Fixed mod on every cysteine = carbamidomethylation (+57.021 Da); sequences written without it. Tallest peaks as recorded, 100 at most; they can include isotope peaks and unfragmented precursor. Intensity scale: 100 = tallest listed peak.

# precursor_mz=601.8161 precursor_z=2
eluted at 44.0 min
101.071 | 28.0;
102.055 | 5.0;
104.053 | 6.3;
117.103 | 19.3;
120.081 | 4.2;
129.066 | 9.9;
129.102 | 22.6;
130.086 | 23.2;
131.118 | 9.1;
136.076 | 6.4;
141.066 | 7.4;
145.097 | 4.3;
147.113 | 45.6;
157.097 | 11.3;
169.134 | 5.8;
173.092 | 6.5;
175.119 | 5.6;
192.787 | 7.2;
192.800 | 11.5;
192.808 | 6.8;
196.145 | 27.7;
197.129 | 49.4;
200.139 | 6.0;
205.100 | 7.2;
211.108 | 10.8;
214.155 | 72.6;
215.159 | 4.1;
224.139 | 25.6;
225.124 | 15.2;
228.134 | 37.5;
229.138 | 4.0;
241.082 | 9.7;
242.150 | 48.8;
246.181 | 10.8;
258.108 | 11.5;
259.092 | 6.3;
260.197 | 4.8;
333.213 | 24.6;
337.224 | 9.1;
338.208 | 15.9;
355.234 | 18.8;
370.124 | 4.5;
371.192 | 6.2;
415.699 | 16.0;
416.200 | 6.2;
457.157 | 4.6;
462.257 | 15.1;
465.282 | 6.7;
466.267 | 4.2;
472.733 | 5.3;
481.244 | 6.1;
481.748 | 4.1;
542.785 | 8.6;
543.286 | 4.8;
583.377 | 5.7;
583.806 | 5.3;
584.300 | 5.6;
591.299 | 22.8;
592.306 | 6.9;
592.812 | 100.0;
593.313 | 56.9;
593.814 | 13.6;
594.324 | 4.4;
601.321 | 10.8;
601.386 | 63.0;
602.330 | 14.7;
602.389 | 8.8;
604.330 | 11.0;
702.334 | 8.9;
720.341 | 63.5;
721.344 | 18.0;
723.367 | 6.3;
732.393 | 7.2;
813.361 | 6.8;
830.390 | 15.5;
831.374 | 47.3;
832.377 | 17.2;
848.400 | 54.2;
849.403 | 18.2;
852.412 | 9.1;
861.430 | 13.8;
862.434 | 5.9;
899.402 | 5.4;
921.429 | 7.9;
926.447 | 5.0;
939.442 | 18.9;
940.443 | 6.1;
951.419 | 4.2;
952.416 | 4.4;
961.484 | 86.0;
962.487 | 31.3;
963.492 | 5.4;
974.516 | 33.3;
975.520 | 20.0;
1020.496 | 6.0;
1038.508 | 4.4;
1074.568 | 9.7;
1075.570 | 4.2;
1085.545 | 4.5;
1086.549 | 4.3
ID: QLLQEQ[Deamidated]ESVK
Match probability: 99%
Chemical formula: C51H87N13O20
Mass error: -1.2 ppm
Bonds covered: 9 of 9
Protein: Desmoplakin (DSP, P15924)
Taxon: Homo sapiens
Precursor neutral mass: 1201.618 Da
Order taken from the database: none
Ions assigned: 592.81 prec-H2O++ | 961.48 y8 | 214.16 a2 | 720.34 y6 | 593.31 prec-H2O++ isotope | 848.40 y7 | 242.15 b2 | 831.37 y7-NH3 | 147.11 y1 | 962.49 y8 isotope | 101.07 a1 | 224.14 b2-H2O | 333.21 y3 | 130.09 y1-NH3 | 591.30 y5 | 129.10 y1-H2O | 939.44 b8-H2O | 355.23 b3 | 849.40 y7 isotope | 721.34 y6 isotope | 832.38 y7-NH3 isotope | 415.70 y7-H2O++ | 338.21 b3-NH3 | 830.39 y7-H2O | 225.12 b2-NH3 | 462.26 y4 | 593.81 prec-H2O++ 2nd isotope | 258.11 int. QE | 246.18 y2 | 241.08 int. EQ[Deamidated]-H2O | 1074.57 y9 | 337.22 b3-H2O | 852.41 b7-H2O | 702.33 y6-H2O | 592.31 y5 isotope | 465.28 b4-H2O | 259.09 int. EQ[Deamidated] | 723.37 b6-H2O | 371.19 int. LQE | 416.20 y7-H2O++ isotope | 481.24 y8++ | 940.44 b8-H2O isotope | 963.49 y8 2nd isotope | 472.73 y8-NH3++ | 102.06 immonium E | 594.32 b5-H2O | 1038.51 b9-H2O | 1075.57 y9 isotope | 466.27 b4-NH3 | 481.75 y8++ isotope | 215.16 a2 isotope

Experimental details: In terms of species, the sample is from Homo sapiens. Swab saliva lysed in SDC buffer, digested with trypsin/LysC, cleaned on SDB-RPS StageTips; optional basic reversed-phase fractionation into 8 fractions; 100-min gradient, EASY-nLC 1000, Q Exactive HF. Sample details: material: saliva; clinical group: healthy; fraction: 6. The sample was digested using trypsin. The method of fragmentation was HCD.